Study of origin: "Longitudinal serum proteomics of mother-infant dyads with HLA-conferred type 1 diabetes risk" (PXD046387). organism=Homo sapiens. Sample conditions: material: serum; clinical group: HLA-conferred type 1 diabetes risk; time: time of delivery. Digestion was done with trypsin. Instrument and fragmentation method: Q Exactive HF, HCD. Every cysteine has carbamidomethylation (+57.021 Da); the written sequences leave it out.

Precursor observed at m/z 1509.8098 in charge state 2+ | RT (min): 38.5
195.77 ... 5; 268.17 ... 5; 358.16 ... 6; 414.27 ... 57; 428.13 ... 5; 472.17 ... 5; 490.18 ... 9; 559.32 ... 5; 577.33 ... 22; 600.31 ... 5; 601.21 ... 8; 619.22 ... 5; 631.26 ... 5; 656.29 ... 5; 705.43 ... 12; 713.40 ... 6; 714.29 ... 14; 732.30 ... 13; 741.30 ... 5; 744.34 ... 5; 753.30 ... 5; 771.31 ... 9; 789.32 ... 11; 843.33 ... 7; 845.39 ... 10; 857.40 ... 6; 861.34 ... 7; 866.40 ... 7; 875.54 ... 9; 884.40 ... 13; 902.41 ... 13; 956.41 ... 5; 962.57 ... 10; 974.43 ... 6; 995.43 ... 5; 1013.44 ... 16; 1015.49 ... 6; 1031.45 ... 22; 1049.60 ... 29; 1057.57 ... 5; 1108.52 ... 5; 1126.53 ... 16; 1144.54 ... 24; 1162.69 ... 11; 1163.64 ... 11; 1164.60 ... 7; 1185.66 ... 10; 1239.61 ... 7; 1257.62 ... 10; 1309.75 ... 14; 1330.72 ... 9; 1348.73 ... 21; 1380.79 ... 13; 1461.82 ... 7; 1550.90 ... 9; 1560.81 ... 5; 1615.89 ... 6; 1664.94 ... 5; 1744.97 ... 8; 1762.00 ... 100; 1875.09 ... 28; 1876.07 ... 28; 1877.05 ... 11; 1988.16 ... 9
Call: GIETGSEDLEILPNGLAFISSGLKYPGIK
Confidence: confident
Other contenders: none
Modified residues: none
Calculated mass: 3017.5961 Da
Precursor error: +3.0 ppm
Backbone bonds with an ion: 16 of 28
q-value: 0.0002
Protein match: Serum paraoxonase/arylesterase 1 (PON1, P27169)
Residues: 47-75
Organism: Homo sapiens
What each peak is:
195.77 ... 5 [?]; 268.17 ... 5 [PGI internal]; 358.16 ... 6 [EDL internal]; 414.27 ... 57 [y4+]; 428.13 ... 5 [?]; 472.17 ... 5 [?]; 490.18 ... 9 [?]; 559.32 ... 5 [?]; 577.33 ... 22 [y5+]; 600.31 ... 5 [PNGLAF internal]; 601.21 ... 8 [?]; 619.22 ... 5 [?]; 631.26 ... 5 [?]; 656.29 ... 5 [b7-H2O+]; 705.43 ... 12 [y6+]; 713.40 ... 6 [?]; 714.29 ... 14 [?]; 732.30 ... 13 [?]; 741.30 ... 5 [?]; 744.34 ... 5 [?]; 753.30 ... 5 [?]; 771.31 ... 9 [b8-H2O+]; 789.32 ... 11 [b8+]; 843.33 ... 7 [?]; 845.39 ... 10 [?]; 857.40 ... 6 [?]; 861.34 ... 7 [?]; 866.40 ... 7 [?]; 875.54 ... 9 [y8+]; 884.40 ... 13 [b9-H2O+]; 902.41 ... 13 [b9+]; 956.41 ... 5 [?]; 962.57 ... 10 [y9+]; 974.43 ... 6 [?]; 995.43 ... 5 [?]; 1013.44 ... 16 [b10-H2O+]; 1015.49 ... 6 [?]; 1031.45 ... 22 [b10+]; 1049.60 ... 29 [y10+]; 1057.57 ... 5 [?]; 1108.52 ... 5 [?]; 1126.53 ... 16 [b11-H2O+]; 1144.54 ... 24 [b11+]; 1162.69 ... 11 [y11+]; 1163.64 ... 11 [?]; 1164.60 ... 7 [?]; 1185.66 ... 10 [?]; 1239.61 ... 7 [b12-H2O+]; 1257.62 ... 10 [b12+]; 1309.75 ... 14 [y12+]; 1330.72 ... 9 [?]; 1348.73 ... 21 [?]; 1380.79 ... 13 [y13+]; 1461.82 ... 7 [?]; 1550.90 ... 9 [y15+]; 1560.81 ... 5 [?]; 1615.89 ... 6 [?]; 1664.94 ... 5 [y16+]; 1744.97 ... 8 [y17-NH3+]; 1762.00 ... 100 [y17+]; 1875.09 ... 28 [y18+]; 1876.07 ... 28 [?]; 1877.05 ... 11 [?]; 1988.16 ... 9 [y19+]